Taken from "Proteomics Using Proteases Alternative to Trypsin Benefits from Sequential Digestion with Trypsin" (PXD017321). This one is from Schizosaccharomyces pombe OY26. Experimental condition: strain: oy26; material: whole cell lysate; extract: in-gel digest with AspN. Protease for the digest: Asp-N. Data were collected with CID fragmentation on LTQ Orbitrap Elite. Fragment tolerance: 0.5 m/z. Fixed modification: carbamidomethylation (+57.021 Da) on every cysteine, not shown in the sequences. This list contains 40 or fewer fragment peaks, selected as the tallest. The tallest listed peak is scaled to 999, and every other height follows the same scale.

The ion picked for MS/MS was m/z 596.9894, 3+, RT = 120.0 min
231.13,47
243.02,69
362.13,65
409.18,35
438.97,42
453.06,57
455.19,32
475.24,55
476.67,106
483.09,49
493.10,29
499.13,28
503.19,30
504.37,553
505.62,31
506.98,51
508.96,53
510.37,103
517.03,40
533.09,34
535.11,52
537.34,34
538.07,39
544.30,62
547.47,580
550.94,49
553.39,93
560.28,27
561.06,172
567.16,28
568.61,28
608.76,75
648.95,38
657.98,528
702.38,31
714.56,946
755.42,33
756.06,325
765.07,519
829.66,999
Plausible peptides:
* DRKGMIDSLAQVLTEL: 99%
PTMs: none | Chemical formula: C76H133N21O26S | Calculated mass: 1787.9451 Da | Precursor mass error: +0.7 ppm | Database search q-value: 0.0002 | Protein match: Acetyl-CoA carboxylase (cut6, P78820) | Order not fixed by the main ion series: D1-L9, Q11-V12
Fragment matches:
b15(2+) 829.66
b13(2+) 714.56
b12(2+) 657.98
b14(2+) 765.07
b14-H2O(2+) 756.06
b13(3+) 476.67
b14(3+) 510.37
b15(3+) 553.39
y3 362.13
b10(2+) 544.30
y4 475.24
b9(2+) 508.96
y7-H2O 755.42
y6 702.38